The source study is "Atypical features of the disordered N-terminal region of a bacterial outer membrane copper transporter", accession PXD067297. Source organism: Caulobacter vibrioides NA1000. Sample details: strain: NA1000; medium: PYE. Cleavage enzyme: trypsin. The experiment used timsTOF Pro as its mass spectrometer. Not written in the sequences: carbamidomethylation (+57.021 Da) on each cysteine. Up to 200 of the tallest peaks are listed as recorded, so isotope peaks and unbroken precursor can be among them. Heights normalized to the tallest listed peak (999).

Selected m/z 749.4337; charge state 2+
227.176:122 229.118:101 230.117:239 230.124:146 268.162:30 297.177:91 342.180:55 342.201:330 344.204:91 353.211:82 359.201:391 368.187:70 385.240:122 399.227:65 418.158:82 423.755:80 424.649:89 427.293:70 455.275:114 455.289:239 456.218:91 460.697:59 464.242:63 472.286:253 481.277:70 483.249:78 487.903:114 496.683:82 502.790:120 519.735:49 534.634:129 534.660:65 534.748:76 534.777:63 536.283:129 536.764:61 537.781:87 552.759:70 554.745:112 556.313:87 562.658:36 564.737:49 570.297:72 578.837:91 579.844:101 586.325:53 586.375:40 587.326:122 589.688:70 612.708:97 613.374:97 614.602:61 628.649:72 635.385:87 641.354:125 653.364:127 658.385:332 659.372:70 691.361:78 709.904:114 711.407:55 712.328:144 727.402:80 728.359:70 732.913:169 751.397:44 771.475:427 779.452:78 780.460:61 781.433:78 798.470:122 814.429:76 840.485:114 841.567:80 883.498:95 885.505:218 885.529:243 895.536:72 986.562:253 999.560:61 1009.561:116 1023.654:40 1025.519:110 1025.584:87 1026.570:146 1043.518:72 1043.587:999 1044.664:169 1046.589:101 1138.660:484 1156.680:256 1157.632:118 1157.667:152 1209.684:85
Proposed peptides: {"DLLLGTNLSVISPR": "99%"}
Theoretical neutral mass: 1496.8562 Da | Precursor error: -2.3 ppm | Share of listed intensity explained: 46% | Protein's organism: Caulobacter vibrioides | Measured neutral mass: 1496.853 Da | Cleavage: one end was not made by the enzyme
Peak identities: int. LL at 227.176 | b2 at 229.118 | y3-NH3 at 342.180 | b3 at 342.201 | y3 at 359.201 | a4 at 427.293 | b4 at 455.289 | y4 at 472.286 | y11^2 at 578.837 | y12^2 at 635.385 | y6-NH3 at 641.354 | y6 at 658.385 | b7 at 727.402 | y7 at 771.475 | b8 at 840.485 | y8 at 885.505 | y9 at 986.562 | b10-NH3 at 1009.561 | y10-H2O at 1025.584 | b10 at 1026.570 | y10 at 1043.587 | y11-H2O at 1138.660 | y11 at 1156.680 | b12-NH3 at 1209.684